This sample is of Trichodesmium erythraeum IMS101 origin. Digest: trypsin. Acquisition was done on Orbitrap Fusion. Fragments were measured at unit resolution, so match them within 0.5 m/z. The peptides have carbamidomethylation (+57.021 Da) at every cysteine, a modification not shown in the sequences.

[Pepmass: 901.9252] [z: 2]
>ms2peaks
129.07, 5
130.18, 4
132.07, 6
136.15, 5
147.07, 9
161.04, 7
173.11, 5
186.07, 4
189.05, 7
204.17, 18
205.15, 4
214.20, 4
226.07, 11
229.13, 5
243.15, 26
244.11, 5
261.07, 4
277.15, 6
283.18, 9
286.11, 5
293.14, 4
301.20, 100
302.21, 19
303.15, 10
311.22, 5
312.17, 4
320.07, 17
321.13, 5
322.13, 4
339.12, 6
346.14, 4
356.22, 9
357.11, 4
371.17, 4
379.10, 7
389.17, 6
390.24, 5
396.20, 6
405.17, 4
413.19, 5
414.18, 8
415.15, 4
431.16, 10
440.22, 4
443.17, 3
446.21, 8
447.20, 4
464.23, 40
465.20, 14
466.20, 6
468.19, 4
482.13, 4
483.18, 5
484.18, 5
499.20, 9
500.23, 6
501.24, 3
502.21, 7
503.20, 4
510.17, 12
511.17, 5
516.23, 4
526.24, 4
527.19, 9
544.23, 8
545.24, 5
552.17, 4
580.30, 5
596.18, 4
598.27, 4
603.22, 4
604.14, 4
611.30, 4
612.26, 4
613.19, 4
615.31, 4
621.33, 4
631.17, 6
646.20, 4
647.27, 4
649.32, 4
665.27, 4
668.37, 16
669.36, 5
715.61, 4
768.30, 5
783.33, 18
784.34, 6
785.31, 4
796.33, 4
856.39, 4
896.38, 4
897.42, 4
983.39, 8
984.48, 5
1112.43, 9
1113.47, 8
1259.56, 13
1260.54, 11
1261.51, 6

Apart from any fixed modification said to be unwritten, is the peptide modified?
No.

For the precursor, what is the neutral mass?
1801.836 Da = 2 × (m/z − 1.00728).

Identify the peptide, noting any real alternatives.
1. GMNQLFESIDGFYPGK - 99%

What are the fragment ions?
129.07 = y1-H2O | 136.15 = imm. Y | 147.07 = y1 | 161.04 = a2 | 186.07 = y2-H2O | 189.05 = b2 | 204.17 = y2 | 283.18 = y3-H2O | 286.11 = b3-NH3 | 301.20 = y3 | 413.19 = b4-H2O | 414.18 = b4-NH3 | 431.16 = b4 | 446.21 = y4-H2O | 464.23 = y4 | 465.20 = y4 M+1 | 516.23 = a5 | 526.24 = b5-H2O | 527.19 = b5-NH3 | 544.23 = b5 | 611.30 = y5 | 668.37 = y6 | 669.36 = y6 M+1 | 783.33 = y7 | 784.34 = y7 M+1 | 896.38 = y8 | 983.39 = y9 | 984.48 = y9 M+1 | 1112.43 = y10 | 1113.47 = y10 M+1 | 1259.56 = y11 | 1260.54 = y11 M+1

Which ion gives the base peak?
The ion at m/z 301.20 is y3, corresponding to the last 3 residues (PGK), charge 1+.